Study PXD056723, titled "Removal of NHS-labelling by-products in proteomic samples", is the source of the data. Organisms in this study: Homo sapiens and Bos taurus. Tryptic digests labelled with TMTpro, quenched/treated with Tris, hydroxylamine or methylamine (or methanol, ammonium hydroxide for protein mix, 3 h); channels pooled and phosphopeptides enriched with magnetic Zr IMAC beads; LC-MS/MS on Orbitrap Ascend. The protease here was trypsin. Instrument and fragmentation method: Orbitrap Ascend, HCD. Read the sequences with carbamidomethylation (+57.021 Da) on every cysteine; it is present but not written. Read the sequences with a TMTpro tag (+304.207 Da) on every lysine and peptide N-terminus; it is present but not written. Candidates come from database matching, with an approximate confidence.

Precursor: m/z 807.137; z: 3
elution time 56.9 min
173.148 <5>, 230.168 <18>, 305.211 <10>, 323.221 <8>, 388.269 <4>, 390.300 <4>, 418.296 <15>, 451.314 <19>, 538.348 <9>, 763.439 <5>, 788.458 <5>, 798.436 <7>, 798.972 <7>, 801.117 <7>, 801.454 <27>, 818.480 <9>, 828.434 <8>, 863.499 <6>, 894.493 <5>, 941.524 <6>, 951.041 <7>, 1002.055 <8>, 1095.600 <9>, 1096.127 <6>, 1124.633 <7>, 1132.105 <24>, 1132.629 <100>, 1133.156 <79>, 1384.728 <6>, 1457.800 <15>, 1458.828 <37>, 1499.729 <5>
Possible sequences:
  LTAVEGSMKENISK [90%]
Mods: only the fixed ones
Intensity explained: 24%
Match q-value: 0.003
From protein: Enhancer of mRNA-decapping protein 4 (EDC4, Q6P2E9)
Position in protein: 1074-1087
Neutral mass: 2418.389 Da
What each peak is:
m/z 801.454: y9(2+)
m/z 451.314: y1
m/z 418.296: b1
m/z 305.211: tag ion
m/z 538.348: y2
m/z 818.480: b5
m/z 801.117: precursor-H2O(3+)
m/z 951.041: y12(2+)
m/z 941.524: b12(2+)
m/z 763.439: b9(2+)
m/z 390.300: a1